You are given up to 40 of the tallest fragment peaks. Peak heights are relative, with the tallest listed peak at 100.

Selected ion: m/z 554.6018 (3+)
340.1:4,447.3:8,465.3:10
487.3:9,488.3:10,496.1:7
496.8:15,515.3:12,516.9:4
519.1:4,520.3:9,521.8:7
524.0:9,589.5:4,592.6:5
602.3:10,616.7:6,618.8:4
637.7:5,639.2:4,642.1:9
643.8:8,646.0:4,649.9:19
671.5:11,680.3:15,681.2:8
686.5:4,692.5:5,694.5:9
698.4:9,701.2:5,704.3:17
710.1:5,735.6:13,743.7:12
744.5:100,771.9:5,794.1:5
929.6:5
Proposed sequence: DQSRAIEEMNGKQVG
Reliability: firm
PTMs: none
Monoisotopic mass: 1660.7839 Da
Matched intensity: 47%
Cleavages seen: 9 of 14
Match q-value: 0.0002
Protein: Single-stranded TG1-3 DNA-binding protein (tcg1, Q9HEQ9)
Protein positions: 271-285
Taxon: Schizosaccharomyces pombe
Measured neutral mass: 1660.784 Da
Order not shown by the fragments: D1-Q2, S3-R4, A5-I6, G11-K12
Peak annotations: 465.3 [b(8)++]; 487.3 [b(4)]; 488.3 [y(5)]; 602.3 [y(6)]; 671.5 [b(6)]; 680.3 [b(12)++]; 710.1 [y(13)++]; 735.6 [b(13)-H2O++]; 744.5 [b(13)++]; 794.1 [b(14)++]; 929.6 [b(8)]

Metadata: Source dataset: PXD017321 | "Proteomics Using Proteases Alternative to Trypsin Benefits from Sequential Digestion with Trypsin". Material from Schizosaccharomyces pombe OY26 was analysed. Experimental condition: strain: oy26; material: whole cell lysate; extract: in-gel digest with AspN. Protein cleavage by Asp-N. Fragmentation: CID; instrument: LTQ Orbitrap Elite. Fragment m/z values are accurate only to about 0.5.